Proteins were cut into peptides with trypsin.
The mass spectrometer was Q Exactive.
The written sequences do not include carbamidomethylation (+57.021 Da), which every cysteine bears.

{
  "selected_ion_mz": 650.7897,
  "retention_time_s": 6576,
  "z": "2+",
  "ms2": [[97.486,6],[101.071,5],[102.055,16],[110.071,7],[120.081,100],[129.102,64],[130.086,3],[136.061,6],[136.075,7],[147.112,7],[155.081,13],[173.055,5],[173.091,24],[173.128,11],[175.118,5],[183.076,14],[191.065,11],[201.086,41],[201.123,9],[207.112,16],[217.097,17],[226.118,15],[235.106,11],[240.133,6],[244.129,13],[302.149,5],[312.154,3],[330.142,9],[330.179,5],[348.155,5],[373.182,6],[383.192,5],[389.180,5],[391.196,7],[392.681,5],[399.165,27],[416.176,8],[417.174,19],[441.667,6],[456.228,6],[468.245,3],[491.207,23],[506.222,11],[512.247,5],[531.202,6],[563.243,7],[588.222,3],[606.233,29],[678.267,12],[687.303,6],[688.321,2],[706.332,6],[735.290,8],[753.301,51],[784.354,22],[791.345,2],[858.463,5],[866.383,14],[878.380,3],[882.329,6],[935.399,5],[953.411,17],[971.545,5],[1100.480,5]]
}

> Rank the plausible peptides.
EAFSLFDKDGDG (confident)

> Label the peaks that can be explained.
120.08 (imm F), 753.30 (y7), 201.09 (b2), 606.23 (y6), 173.09 (a2), 491.21 (y5), 417.17 (b4-H2O), 953.41 (y9), 217.10 (int(FS-H2O)), 102.06 (a1), 207.11 (int(FS-CO)), 866.38 (y8), 183.08 (b2-H2O), 244.13 (int(DK)), 173.13 (int(SL-CO)), 191.07 (y2), 506.22 (int(FDKD)), 235.11 (int(FS)), 201.12 (int(SL)), 330.14 (b3-H2O), 735.29 (y7-H2O), 416.18 (int(DKDG)), 391.20 (int(FDK)), 348.16 (b3), 935.40 (y9-H2O), 1100.48 (y10), 173.06 (y2-H2O), 588.22 (y6-H2O)

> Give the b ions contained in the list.
b2 and b3.

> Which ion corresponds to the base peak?
You are looking at imm F at m/z 120.081, which corresponds to the immonium ion of phenylalanine.